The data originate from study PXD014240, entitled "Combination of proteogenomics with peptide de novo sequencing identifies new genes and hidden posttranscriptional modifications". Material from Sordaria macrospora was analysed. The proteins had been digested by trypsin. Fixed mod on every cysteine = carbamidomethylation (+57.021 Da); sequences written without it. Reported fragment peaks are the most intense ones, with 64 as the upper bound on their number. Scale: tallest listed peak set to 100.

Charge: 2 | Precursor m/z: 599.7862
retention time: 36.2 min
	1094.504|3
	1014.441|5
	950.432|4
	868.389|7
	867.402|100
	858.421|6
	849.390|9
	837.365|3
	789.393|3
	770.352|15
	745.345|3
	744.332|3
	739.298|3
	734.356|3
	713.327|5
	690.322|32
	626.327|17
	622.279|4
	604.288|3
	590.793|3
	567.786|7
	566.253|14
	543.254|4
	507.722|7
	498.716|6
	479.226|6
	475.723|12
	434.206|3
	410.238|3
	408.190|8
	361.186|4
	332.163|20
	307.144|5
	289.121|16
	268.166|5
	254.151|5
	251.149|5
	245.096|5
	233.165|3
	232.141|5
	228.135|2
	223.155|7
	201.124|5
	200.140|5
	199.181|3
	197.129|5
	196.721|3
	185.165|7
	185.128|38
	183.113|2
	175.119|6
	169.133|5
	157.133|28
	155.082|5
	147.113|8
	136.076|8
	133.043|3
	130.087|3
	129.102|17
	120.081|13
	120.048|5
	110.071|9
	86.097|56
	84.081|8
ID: AIM[Oxidation]PGFSATCK, secure
Modified residues: oxidation on M3
Chemical formula: C51H83N13O16S2
Precursor error: +4.7 ppm
Explained intensity: 64%
Taxon: Sordaria macrospora
Order not fixed by the main ion series: A1-I2, F6-S7
Peaks accounted for: 84.08 imm(K-NH3), 86.10 imm(L/I), 120.08 imm(F), 129.10 y1-H2O, 130.09 y1-NH3, 133.04 imm(C(cam)), 147.11 y1, 155.08 int. PG, 157.13 a2, 185.13 b2, 245.10 int. M[Oxidation]P, 268.17 b3-CH4SO, 307.14 y2, 332.16 b3, 408.19 y3, 434.21 y8++, 475.72 y9-CH4SO++, 479.23 y4, 498.72 y9-H2O++, 507.72 y9++, 567.79 precursor-CH4SO++, 713.33 y6, 770.35 y7, 849.39 y8-H2O, 867.40 y8, 1014.44 y9